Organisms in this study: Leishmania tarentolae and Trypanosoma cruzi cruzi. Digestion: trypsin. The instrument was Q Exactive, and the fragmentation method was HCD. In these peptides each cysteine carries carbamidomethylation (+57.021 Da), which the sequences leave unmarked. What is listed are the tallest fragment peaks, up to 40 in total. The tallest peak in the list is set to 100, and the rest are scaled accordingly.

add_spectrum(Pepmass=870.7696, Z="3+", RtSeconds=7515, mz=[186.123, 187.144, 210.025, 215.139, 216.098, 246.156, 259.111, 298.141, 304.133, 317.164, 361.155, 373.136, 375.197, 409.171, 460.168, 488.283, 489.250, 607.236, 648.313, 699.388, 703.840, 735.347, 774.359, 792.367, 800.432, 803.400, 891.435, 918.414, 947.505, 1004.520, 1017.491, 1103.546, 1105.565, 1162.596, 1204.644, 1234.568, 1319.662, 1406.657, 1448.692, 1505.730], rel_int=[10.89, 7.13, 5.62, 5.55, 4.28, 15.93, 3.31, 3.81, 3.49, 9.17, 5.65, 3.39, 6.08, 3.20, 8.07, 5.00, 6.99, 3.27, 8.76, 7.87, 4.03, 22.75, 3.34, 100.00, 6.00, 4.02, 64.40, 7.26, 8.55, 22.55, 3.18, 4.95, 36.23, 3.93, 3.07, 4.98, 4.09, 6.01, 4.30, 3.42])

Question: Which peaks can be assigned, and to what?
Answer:
ion	m/z
y2	246.16
y3	375.20
y4	488.28
y5	648.31
y6	735.35
y7	792.37
y8	891.44
y9	1004.52
y10	1105.57
y11	1204.64
y12	1319.66
y13	1448.69
b3	304.13
b4	361.16
b5	489.25
b7	699.39
b8	800.43
b9	947.51
b11	1162.60
b13	1406.66
b13 2+	703.84
b14	1505.73
y7-H2O	774.36
GK internal	186.12
LT-CO internal	187.14
LT internal	215.14
SQ internal	216.10
MGK internal	317.16
QED internal	373.14
SQED internal	460.17

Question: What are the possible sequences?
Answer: TAMGKPLTFSQEDVTLVGSCIEAR
Estimated confidence: confident

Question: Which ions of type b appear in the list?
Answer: b3, b4, b5, b7, b8, b9, b11, b13 and b14.

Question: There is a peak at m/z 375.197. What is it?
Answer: m/z 375.197 is y3: the last 3 residues (EAR), charge 1+.